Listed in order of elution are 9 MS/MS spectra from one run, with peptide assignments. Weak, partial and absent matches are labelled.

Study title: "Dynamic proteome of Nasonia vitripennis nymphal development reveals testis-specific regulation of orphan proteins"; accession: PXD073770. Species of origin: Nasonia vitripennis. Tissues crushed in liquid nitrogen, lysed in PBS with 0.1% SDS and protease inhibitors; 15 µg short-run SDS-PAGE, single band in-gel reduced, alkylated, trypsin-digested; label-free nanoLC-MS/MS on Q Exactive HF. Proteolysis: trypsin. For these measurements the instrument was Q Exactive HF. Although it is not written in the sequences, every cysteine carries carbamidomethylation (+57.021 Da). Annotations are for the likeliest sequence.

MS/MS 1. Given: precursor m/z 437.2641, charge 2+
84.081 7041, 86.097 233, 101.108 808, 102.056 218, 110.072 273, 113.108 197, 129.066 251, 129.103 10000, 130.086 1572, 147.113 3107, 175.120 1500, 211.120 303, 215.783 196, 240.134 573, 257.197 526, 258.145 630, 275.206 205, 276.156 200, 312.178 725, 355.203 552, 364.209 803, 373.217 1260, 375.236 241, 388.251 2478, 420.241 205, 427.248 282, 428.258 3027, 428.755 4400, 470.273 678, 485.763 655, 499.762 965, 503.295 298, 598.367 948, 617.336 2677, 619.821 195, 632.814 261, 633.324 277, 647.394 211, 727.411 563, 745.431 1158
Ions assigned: 84.081 = imm(K-NH3), 86.097 = imm(L/I), 101.108 = a1, 175.120 = y1, 257.197 = b2, 364.209 = y6-H2O(2+), 373.217 = y6(2+), 375.236 = y3, 428.258 = precursor-H2O(2+), 428.755 = precursor-NH3(2+), 503.295 = y4, 617.336 = y5, 727.411 = y6-H2O, 745.431 = y6
Match: KKNQSLR
Confidence in the match: fairly confident

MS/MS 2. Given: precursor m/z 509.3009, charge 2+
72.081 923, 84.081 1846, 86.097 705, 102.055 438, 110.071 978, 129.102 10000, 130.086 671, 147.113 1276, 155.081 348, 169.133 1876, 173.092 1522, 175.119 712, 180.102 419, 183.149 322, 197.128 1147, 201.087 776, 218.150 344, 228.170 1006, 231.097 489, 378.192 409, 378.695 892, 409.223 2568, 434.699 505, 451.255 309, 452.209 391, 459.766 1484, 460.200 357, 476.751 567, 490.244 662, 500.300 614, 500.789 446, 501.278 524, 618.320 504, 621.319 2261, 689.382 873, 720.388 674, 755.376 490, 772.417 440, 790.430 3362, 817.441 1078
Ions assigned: 72.081 = imm(V), 84.081 = imm(K-NH3), 86.097 = imm(L/I), 102.055 = imm(E), 129.102 = y1-H2O, 130.086 = y1-NH3, 147.113 = y1, 218.150 = y2, 228.170 = b2, 451.255 = y8-NH3(2+), 459.766 = y8(2+), 500.300 = precursor-H2O(2+), 500.789 = precursor-NH3(2+), 689.382 = y6, 772.417 = y7-H2O, 790.430 = y7
Match: VKTTQELAK
Confidence in the match: fairly confident

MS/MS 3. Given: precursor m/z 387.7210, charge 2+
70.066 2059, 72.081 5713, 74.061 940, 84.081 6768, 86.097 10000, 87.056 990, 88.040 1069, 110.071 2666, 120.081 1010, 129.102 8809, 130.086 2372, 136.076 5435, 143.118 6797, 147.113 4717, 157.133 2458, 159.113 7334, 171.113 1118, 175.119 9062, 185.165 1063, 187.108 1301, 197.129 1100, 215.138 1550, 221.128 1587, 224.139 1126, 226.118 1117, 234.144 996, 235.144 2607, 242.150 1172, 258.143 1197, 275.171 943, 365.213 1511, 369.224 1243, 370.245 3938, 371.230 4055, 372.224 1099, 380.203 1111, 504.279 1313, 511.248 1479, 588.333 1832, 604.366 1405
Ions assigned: 72.081 = imm(V), 84.081 = imm(K-NH3), 86.097 = imm(L/I), 129.102 = y1-H2O, 130.086 = y1-NH3, 147.113 = y1, 159.113 = a2, 187.108 = b2, 258.143 = y2-NH3, 275.171 = y2, 370.245 = y3-H2O, 371.230 = y3-NH3, 588.333 = y5
Match: SVEAIQK
Confidence in the match: doubtful
Runners-up: SVAELAGK (doubtful)
Different peptides fit this precursor.

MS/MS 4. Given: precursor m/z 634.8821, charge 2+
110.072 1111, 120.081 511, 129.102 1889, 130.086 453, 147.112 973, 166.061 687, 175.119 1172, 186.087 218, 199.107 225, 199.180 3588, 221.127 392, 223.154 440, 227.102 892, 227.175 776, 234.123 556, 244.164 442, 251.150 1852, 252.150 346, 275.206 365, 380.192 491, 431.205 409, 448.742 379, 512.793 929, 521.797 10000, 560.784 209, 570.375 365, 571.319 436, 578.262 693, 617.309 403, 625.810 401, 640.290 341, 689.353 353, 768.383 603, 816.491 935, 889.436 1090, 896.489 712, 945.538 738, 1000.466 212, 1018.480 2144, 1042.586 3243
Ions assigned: 129.102 = y1-H2O, 130.086 = y1-NH3, 147.112 = y1, 199.107 = internal-PE-CO, 199.180 = a2, 227.102 = internal-PE, 227.175 = b2, 275.206 = y2, 512.793 = y9-H2O(2+), 521.797 = y9(2+), 640.290 = internal-PEGENI, 816.491 = y7, 945.538 = y8, 1042.586 = y9
Match: LIPEGENIKKK
Confidence in the match: fairly confident

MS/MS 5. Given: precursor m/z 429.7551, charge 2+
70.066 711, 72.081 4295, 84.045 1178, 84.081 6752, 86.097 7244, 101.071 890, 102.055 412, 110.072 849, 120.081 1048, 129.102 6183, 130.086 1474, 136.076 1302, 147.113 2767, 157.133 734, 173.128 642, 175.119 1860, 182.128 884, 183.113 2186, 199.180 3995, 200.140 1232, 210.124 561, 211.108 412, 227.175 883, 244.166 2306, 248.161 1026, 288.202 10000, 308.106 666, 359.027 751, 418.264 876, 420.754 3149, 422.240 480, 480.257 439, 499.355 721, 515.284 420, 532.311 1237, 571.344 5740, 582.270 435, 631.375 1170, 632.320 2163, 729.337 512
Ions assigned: -
Match: unidentified

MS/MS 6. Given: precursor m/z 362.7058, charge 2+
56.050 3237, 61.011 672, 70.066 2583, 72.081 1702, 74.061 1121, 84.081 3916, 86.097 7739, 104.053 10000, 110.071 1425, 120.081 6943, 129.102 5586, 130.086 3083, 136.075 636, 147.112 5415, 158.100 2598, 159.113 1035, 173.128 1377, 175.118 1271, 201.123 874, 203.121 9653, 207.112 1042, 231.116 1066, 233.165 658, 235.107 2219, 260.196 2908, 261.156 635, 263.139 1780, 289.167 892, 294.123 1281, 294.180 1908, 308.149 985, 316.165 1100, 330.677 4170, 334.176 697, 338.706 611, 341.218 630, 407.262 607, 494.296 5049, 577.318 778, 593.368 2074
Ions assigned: -
Match: none found

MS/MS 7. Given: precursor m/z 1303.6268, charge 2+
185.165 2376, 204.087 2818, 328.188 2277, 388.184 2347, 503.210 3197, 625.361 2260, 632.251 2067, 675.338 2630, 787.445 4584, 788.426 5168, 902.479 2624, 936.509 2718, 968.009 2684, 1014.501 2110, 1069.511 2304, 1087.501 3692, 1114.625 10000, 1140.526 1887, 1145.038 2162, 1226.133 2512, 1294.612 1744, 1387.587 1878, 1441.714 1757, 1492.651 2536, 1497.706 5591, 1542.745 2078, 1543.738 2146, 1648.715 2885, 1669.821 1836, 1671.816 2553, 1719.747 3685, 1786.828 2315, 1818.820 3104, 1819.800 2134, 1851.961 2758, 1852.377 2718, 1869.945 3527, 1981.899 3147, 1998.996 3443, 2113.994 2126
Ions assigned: -
Match: no reliable match

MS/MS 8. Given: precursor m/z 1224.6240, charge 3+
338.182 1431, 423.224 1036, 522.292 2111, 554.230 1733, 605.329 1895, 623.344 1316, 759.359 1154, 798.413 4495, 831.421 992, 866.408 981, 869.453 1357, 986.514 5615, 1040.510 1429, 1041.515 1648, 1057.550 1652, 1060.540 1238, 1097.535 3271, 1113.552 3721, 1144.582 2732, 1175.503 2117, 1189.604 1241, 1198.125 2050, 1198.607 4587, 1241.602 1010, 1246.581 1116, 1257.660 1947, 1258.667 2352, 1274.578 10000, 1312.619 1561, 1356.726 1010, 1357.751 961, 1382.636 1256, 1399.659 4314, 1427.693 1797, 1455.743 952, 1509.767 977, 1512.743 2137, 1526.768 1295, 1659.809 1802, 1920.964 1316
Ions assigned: 605.329 = y5, 831.421 = y7, 866.408 = b8, 1113.552 = y10, 1241.602 = y11, 1427.693 = y12, 1526.768 = y13
Match: KDSTGMVFPAQNLVSICALLVWQPANPEDTITR
Confidence in the match: tentative
Probably co-isolated: SQSHNPVFDYVPPDLVTLFISNTGGNAPSYIYR [z=3] - 338.182 = y2, 554.230 = b5, 798.413 = y6, 869.453 = y7, 1040.510 = y9, 1097.535 = y10, 1274.578 = b11, 1399.659 = y13, 1512.743 = y14, 1659.809 = y15

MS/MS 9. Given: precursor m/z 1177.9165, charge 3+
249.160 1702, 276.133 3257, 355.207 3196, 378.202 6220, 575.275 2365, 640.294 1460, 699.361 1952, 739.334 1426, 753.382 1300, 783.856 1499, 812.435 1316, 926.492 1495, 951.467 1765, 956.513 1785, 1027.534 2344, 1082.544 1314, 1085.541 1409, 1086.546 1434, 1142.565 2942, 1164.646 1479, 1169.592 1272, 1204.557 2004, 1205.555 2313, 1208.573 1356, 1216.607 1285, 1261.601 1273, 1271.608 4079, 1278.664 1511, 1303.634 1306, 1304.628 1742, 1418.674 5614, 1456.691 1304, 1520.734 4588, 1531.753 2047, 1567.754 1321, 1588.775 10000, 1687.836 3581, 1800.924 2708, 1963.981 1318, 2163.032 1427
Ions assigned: -
Match: no peptide assigned
Part of the spectrum fits: FQSSAVM[Oxidation]ALQEASEAYLVGLFEDTNLCAIHAK [z=3] - 276.133 = b2, 355.207 = y3, 699.361 = y6, 926.492 = y8, 1027.534 = y9, 1142.565 = y10, 1271.608 = y11, 1418.674 = y12, 1531.753 = y13, 1588.775 = y14, 1687.836 = y15, 1800.924 = y16